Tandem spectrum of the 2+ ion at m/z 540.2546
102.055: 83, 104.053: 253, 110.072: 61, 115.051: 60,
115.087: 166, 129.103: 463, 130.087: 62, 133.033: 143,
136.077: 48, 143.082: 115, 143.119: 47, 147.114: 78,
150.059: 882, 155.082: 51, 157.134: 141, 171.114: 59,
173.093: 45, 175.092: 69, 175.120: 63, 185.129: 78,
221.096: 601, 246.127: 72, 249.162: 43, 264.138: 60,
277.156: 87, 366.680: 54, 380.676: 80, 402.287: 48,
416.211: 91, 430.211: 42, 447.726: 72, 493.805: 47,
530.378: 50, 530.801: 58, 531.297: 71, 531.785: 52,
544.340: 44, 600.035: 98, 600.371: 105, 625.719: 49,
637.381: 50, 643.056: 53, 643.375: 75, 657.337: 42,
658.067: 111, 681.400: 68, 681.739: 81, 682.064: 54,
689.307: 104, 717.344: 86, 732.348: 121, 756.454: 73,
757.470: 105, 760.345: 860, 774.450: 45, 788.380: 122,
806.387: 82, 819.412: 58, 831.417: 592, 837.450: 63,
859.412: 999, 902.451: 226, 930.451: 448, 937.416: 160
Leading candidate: AAMDRSGAVAM
Est. probability: 99%
Modified residues: none
Formula: C42H74N14O15S2
Calculated mass: 1078.4899 Da
Share of listed intensity explained: 62%
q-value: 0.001
Termini: one end was not made by the enzyme
Residues whose order the peaks leave open: D4-G7
Peak labels: y1 = 150.06; y2 = 221.10; y8 = 806.39; b2 = 143.08; b7 = 689.31; b8 = 760.35; b8^2+ = 380.68; b9 = 859.41; b9^2+ = 430.21; b10 = 930.45; y8-H2O = 788.38; a2 = 115.09; a3 = 246.13; a8 = 732.35; a9 = 831.42; a10 = 902.45; int(AV-CO) = 143.12; int(AV) = 171.11; Imm-M = 104.05

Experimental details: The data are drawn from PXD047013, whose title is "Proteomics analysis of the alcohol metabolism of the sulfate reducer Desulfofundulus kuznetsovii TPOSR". Taxonomy: Desulfofundulus sp. TPOSR. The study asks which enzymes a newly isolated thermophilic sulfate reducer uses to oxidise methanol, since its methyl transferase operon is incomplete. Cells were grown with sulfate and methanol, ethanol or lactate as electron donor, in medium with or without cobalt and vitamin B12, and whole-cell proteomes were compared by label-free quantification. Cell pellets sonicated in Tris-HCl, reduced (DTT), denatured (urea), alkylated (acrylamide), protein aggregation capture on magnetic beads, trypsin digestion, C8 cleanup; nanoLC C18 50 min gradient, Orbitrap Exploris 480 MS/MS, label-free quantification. Conditions of this sample: strain: TPOSR (DSM 110707); genome: GCF_011393055.1; material: cells; treatment: methanol (20 mM) as electron donor; time: mid-exponential phase. Digestion was done with trypsin. Recorded with HCD fragmentation (instrument: Orbitrap Exploris 480).